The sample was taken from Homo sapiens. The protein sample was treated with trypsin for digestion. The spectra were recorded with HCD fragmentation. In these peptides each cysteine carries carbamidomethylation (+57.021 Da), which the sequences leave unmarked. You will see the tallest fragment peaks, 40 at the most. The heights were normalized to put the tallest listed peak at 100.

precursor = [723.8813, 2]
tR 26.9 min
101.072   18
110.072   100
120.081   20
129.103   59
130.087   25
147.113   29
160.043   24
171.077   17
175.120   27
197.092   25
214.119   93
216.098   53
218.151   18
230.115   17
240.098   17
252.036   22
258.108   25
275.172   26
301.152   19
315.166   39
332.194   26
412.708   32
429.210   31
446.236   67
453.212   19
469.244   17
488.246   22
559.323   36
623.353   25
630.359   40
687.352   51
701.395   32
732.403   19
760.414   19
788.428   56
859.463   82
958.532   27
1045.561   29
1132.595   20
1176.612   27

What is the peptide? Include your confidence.
VNTSSVASAAINNAK (0.99)

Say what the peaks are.
- b2, 214.119
- y9, 859.463
- y4, 446.236
- y1-H2O, 129.103
- y8, 788.428
- internal NT, 216.098
- y6, 630.359
- b3, 315.166
- y5, 559.323
- y7, 701.395
- y4-NH3, 429.210
- y1, 147.113
- y11, 1045.561
- y10, 958.532
- y3, 332.194
- y1-NH3, 130.087
- b2-NH3, 197.092
- y12, 1132.595
- internal ASAA, 301.152
- y2, 218.151
- internal ASA, 230.115

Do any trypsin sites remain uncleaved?
There are none.

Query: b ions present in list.
b2 and b3.

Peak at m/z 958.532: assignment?
Ion y10 is the peak at m/z 958.532: the last 10 residues (VASAAINNAK), charge 1+.